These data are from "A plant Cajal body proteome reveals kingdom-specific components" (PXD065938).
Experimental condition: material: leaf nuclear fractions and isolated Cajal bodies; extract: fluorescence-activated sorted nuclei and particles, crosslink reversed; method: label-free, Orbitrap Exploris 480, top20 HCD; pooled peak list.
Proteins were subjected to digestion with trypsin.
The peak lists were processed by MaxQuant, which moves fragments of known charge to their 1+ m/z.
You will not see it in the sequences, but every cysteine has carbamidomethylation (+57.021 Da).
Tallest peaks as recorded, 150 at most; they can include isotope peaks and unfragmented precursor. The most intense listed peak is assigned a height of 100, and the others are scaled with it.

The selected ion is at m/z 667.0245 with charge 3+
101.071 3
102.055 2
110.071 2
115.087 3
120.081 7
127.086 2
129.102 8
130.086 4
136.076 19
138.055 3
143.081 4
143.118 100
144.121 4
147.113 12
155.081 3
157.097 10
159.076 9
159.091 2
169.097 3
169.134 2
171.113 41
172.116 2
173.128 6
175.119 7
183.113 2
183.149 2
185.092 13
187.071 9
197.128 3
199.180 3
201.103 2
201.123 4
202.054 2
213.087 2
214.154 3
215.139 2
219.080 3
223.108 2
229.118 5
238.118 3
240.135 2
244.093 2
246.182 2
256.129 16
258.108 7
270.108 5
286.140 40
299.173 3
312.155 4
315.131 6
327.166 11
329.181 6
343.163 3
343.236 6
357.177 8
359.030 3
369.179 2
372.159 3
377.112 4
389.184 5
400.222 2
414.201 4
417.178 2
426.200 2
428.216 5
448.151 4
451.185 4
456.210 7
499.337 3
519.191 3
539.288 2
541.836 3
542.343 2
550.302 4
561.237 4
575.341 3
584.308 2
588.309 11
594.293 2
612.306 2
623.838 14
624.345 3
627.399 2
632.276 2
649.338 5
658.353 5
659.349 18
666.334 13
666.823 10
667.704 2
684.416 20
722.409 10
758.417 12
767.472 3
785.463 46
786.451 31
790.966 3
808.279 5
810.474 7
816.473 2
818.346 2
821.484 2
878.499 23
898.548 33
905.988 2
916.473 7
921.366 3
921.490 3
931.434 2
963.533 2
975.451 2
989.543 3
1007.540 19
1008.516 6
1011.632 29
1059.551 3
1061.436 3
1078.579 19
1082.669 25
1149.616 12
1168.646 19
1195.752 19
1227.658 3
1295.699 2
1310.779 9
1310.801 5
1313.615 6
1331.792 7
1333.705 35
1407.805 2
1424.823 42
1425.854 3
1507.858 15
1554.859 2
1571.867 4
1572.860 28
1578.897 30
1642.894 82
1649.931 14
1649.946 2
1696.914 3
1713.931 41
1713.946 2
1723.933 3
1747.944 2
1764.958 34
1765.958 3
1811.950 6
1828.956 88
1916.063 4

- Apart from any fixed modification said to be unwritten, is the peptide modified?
  Yes, it is modified: oxidation on M6.

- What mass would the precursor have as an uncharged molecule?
  A neutral mass of 1998.052 Da follows from (m/z − 1.00728) × 3.

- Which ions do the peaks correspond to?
  101.071: immonium Q
115.087: internal-AA-CO
129.102: y1-H2O
130.086: y1-NH3
143.081: internal-AA
143.118: a2
144.121: a2 iso1
147.113: y1
159.076: internal-TG
169.134: internal-PV-CO
171.113: b2
172.116: b2 iso1
187.071: internal-DA
197.128: internal-PV
201.123: internal-LD-CO
215.139: internal-IT
219.080: internal-AM(ox)
229.118: internal-LD
246.182: y2
258.108: internal-DAA
286.140: b3
329.181: a4
343.163: internal-NDL
343.236: y3
357.177: b4
377.112: internal-M(ox)ND
400.222: a5
414.201: internal-NDLA
428.216: b5
448.151: internal-AM(ox)ND
499.337: y4
541.836: y10^2+
627.399: y5
684.416: y6
785.463: y7
898.548: y8
1011.632: y9
1082.669: y10
1195.752: y11
1310.779: y12
1407.805: y13-NH3
1424.823: y13
1507.858: y14-CH4SO
1571.867: y14
1578.897: y15-CH4SO
1642.894: y15
1649.931: y16-CH4SO
1696.914: y16-NH3
1713.931: y16
1764.958: y17-CH4SO
1765.958: y17-CH4SO iso1
1828.956: y17

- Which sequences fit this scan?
  GLDAAM(ox)NDLALITGQRPVK
Conf.: 0.99
Other possibilities: nothing close

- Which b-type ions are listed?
  b2, b3, b4 and b5.

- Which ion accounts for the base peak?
  The annotation at m/z 143.118 is a2, which stands for the first 2 residues (GL), charge 1+, minus CO.